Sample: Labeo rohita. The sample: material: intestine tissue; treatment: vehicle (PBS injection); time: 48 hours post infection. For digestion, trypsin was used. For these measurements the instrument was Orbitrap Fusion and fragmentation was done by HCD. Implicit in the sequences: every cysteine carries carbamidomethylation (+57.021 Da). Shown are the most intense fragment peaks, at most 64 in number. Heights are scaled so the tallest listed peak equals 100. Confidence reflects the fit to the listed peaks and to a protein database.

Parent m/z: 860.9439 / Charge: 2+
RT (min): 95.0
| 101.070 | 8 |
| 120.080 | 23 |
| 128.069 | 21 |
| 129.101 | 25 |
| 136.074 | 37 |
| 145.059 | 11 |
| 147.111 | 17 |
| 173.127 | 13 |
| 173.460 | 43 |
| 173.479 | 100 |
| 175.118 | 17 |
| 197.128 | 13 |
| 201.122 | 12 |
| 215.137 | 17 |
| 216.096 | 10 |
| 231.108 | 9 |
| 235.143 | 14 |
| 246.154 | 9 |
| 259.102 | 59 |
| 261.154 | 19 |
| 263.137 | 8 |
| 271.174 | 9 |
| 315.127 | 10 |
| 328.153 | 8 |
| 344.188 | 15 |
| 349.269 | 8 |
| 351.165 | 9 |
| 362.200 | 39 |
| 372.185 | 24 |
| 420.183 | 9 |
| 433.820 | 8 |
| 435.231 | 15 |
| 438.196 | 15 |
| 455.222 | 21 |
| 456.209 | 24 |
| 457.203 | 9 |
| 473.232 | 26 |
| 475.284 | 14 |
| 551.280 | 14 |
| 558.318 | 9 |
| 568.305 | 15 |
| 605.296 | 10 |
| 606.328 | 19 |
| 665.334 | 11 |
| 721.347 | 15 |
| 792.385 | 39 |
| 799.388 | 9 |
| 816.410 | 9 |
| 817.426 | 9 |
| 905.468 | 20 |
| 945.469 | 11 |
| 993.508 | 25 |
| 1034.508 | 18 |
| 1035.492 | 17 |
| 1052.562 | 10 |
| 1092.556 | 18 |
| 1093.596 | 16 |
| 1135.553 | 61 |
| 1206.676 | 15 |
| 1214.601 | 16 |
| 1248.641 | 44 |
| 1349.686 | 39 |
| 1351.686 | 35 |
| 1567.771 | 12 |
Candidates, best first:
1) SGNLTLTELADMITNK, confident
Modifications: none; Elemental formula: C72H125N19O27S; Calculated mass: 1719.8713 Da; Mass error: +1.1 ppm; Share of listed intensity explained: 50%; Bond coverage: 15 of 15; Observed mass: 1719.873 Da
Identified fragments:
y10	1135.553
b3	259.102
y11	1248.641
y7	792.385
y12	1349.686
y3	362.200
b5	473.232
y1-H2O	129.101
b4	372.185
b5-NH3	456.209
b5-H2O	455.222
y8	905.468
y2	261.154
y5	606.328
y9	1034.508
int LT	215.137
y1	147.111
y3-H2O	344.188
y6	721.347
b6-H2O	568.305
y4	475.284
int LT-H2O	197.128
b2	145.059
int TN	216.096
b8	816.410
a3	231.108
y15++	817.426